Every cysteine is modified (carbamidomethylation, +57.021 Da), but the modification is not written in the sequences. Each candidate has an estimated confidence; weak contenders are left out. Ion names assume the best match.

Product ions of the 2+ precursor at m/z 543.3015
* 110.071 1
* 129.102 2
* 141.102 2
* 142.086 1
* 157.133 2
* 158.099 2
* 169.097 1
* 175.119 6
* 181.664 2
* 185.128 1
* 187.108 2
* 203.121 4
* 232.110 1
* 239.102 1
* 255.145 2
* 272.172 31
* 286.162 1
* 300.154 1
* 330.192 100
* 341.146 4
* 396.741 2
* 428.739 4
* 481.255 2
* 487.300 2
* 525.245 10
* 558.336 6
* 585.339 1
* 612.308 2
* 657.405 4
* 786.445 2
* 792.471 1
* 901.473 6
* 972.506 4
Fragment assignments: 175.119 [y_1]; 487.300 [y_4]; 558.336 [y_5]; 657.405 [y_6]; 786.445 [y_7]; 901.473 [y_8]; 972.506 [y_9]; 185.128 [b_2]; 300.154 [b_3]; 157.133 [a_2]
Proposed peptide: IADEVAALQR [0.99]
Modifications: none
Elemental formula: C46H80N14O16
Monoisotopic mass: 1084.5877 Da
Bonds covered: 7 of 9
From protein: Uncharacterized protein Rv2915c (Rv2915c, P9WL23)
Species: Mycobacterium tuberculosis
Neutral mass: 1084.588 Da
Order not fixed by the main ion series: A7-Q9

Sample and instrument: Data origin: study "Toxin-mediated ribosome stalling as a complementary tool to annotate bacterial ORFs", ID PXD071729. The sample was sourced from Mycobacterium tuberculosis H37Rv. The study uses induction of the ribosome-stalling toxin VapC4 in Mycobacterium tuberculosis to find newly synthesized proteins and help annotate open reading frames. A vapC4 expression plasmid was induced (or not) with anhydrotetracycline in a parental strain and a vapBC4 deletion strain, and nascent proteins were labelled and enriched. Cleavage enzyme: trypsin. Measurements were performed with Orbitrap Eclipse as the instrument.